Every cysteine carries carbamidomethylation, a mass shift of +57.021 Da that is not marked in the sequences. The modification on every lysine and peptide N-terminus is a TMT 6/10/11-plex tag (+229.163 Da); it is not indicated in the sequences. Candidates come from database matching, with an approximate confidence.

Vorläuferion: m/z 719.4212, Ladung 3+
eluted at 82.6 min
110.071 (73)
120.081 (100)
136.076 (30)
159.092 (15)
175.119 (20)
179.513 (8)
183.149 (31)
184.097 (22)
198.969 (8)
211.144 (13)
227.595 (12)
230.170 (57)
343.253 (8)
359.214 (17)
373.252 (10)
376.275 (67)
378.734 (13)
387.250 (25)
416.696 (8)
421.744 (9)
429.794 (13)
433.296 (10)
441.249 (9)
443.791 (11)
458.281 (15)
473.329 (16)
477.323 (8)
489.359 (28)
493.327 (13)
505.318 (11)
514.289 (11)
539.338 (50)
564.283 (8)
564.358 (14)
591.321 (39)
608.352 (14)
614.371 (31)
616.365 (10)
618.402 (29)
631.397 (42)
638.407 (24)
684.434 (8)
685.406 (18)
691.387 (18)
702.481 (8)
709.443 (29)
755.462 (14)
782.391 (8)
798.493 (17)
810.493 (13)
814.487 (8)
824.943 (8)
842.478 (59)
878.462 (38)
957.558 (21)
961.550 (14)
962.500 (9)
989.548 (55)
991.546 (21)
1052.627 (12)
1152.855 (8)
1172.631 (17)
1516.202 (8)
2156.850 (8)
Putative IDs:
* IWSFDLLSPLHELK | 0.99
Precursor error: -1.4 ppm
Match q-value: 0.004
Protein: Apoptotic protease-activating factor 1 (Apaf1, O88879)
Neutral mass: 2155.242 Da
Residues the ladder does not order: W2-S3, F4-D5, S8-L10
Fragment ions: 110.071: imm H, 120.081: imm F, 159.092: imm W, 230.170: cleaved tag, 343.253: b1, 376.275: y1, 489.359: y2, 616.365: b3, 618.402: y3, 755.462: y4, 878.462: b5, 991.546: b6, 1052.627: y7

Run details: The specimen is from Mus musculus. Sample details: strain: C57BL/6N; sex: male and female mixed in TMT set. Peptides were generated by digestion with trypsin. For these measurements the instrument was Orbitrap Exploris 240 and fragmentation was done by HCD.